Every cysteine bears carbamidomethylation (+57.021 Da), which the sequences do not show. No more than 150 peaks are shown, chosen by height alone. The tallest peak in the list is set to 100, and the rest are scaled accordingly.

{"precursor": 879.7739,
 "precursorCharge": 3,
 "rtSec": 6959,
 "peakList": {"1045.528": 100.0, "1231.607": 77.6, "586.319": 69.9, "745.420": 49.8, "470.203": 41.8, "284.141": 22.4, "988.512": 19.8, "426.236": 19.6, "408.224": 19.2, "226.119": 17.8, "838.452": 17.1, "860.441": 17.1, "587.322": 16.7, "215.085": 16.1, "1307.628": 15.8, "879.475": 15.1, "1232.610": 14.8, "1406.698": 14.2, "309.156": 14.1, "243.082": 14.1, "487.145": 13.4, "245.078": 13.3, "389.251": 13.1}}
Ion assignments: y3 +TLR (389.25), y7 (745.42), y8 +D (860.44), y9 +Q (988.51), y10 +G (1045.53), y11 +W (1231.61), b2 +PQ (226.12), b4 +TV (426.24), b8 (838.45), b12 (1307.63), b13 +V (1406.70), y5-NH3 (586.32), b3-H2O (309.16), b4-H2O (408.22), internal PW (284.14), internal PWAD (470.20), y5-NH3 iso1 (587.32), y11 iso1 (1232.61)
Best match: PQTVPAPFPWADVWGQDAAVDTLR
Estimated confidence: 0.90
Mods: none
Molecular formula: C122H177N31O35
Calculated monoisotopic mass: 2636.3023 Da
Precursor error: -0.9 ppm
Bond coverage: 10 of 23
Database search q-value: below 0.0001
Precursor neutral mass: 2636.300 Da

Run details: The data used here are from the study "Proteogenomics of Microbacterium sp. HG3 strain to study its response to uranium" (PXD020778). Organism: Microbacterium sp. Sample details: strain: HG3. The enzyme used for digestion was trypsin. Instrument | Q Exactive HF.